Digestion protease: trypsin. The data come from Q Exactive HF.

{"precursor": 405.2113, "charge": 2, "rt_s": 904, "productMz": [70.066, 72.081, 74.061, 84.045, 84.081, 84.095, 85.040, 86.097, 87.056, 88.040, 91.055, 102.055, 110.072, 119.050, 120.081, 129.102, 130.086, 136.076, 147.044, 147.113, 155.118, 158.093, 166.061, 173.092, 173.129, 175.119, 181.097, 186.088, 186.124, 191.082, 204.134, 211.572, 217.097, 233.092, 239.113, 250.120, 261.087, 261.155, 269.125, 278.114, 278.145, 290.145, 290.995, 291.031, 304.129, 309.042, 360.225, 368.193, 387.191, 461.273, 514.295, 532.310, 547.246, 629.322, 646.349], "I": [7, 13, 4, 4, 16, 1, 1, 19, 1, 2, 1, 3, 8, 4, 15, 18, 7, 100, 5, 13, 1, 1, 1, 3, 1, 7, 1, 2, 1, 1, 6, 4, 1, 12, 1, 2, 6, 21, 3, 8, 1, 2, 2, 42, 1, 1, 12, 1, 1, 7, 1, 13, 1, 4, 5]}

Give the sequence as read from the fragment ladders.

Precursor m/z 405.2113 at 2+ works out to 808.408 Da neutral mass.

y ladder (C-terminus first), start = water + proton (19.018):
y1 147.113: +128.095 = K
y2 204.134: +57.021 = G
y3 261.155: +57.021 = G
y4 360.225: +99.070 = V
y5 461.273: +101.048 = T
y6 532.310: +71.037 = A
y7 646.349: +114.039 = N
Last y -> MH+ (whole peptide): 163.07 = Y

The peptide assignment is YNATVGGK, for which the calculated mass is 808.408 Da.

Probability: 0.99
Assignments:
72.08 imm V
74.06 imm T
84.08 imm K-17
87.06 imm N
129.10 y1-18
130.09 y1-17
136.08 imm Y
147.11 y1
158.09 int NA-28
173.09 int AT
186.09 int NA
186.12 y2-18
204.13 y2
250.12 a2
261.09 b2-17
261.16 y3
278.11 b2
360.23 y4
461.27 y5
514.30 y6-18
532.31 y6
629.32 y7-17
646.35 y7